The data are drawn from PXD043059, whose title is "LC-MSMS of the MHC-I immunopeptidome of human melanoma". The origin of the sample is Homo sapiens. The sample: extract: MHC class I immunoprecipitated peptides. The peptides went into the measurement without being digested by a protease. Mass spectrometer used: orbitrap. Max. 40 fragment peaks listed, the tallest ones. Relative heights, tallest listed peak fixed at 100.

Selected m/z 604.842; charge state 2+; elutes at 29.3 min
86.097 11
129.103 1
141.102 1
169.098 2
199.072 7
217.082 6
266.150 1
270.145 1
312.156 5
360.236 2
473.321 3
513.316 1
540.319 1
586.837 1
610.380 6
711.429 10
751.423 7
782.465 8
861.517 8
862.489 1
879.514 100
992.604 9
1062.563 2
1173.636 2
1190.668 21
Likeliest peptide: ESLPATHIRGK
Conf.: secure
Elemental formula: C52H89N17O16
Monoisotopic mass: 1207.6673 Da
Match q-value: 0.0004
Order taken from the database: R9-G10
Assignments:
imm L/I	86.097
y1-H2O	129.103
internal PA-CO	141.102
internal PA	169.098
b2-H2O	199.072
b2	217.082
internal PAT	270.145
b3-H2O	312.156
y3	360.236
y4	473.321
y10 2+	540.319
y5	610.380
y6	711.429
y7	782.465
y8-NH3	862.489
y8	879.514
y9	992.604
b10	1062.563